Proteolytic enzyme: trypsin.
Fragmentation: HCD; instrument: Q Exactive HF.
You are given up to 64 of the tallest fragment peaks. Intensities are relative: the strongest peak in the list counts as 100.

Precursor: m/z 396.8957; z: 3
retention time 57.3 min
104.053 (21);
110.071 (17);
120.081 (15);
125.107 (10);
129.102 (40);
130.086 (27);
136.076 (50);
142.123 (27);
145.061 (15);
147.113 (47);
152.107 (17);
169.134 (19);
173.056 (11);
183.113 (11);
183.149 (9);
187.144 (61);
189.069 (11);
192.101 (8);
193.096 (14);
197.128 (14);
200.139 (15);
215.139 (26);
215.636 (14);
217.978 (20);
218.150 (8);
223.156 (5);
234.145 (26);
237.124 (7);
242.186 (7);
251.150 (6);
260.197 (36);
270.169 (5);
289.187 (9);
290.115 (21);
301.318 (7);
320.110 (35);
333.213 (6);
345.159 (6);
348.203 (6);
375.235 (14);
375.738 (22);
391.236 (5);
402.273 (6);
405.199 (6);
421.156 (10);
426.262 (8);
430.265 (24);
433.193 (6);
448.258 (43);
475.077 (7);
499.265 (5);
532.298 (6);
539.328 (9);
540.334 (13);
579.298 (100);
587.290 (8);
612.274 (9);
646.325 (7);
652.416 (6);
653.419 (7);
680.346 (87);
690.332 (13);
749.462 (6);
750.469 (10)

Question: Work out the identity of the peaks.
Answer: 120.081 [imm(F)], 129.102 [y(1)-H2O], 130.086 [y(1)-NH3], 147.113 [y(1)], 200.139 [a(2)], 215.636 [y(4)++], 234.145 [y(2)], 333.213 [y(3)], 430.265 [y(4)], 499.265 [b(4)], 646.325 [b(5)]

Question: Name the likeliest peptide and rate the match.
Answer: NIDRFIPVSK
Conf.: firm

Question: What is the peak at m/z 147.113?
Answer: The ion y(1) gives the peak at m/z 147.113; it corresponds to the last residue (K), charge 1+.